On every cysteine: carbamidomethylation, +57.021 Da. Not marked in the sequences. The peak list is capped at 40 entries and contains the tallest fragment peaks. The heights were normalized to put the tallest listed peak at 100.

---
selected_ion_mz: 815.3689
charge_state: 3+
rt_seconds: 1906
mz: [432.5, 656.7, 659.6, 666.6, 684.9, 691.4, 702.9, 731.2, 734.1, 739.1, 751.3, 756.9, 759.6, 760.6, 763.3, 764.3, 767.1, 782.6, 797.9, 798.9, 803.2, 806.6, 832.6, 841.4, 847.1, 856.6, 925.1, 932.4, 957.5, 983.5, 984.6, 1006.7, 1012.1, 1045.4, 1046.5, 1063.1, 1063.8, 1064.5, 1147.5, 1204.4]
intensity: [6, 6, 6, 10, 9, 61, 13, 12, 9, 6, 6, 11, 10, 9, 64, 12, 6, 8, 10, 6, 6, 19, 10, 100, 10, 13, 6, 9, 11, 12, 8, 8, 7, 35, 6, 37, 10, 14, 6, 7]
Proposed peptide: EMSGRLEEMPGDEGYPAYLGSR
Confidence in the match: 90%
Calculated mass: 2443.0784 Da
Bonds covered: 8 of 21
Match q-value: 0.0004
Protein's organism: Trichococcus patagoniensis
Order taken from the database: E1-E7, P10-E13, P16-Y18, G20-R22
Fragment ions: 432.5 is y4+, 691.4 is y13++, 731.2 is b13++, 756.9 is y14++, 759.6 is b14++, 763.3 is y7+, 764.3 is y7+ isotope, 803.2 is b7+, 841.4 is b15++, 932.4 is b8+, 983.5 is y9+, 984.6 is y9+ isotope, 1006.7 is b18++, 1045.4 is b9-H2O+, 1063.8 is b19++

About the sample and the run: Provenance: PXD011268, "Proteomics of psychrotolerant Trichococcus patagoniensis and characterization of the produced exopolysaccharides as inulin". This sample is of Trichococcus patagoniensis origin. Sample details: strain: DSM 18806T; material: cells; treatment: growth at 30 °C; extract: French press lysate, in-gel tryptic digest; fraction: gel slice a. The proteins were cleaved with trypsin. Instrument and fragmentation method: LTQ Orbitrap, CID. Low-resolution MS/MS; allow 0.5 m/z on fragment masses.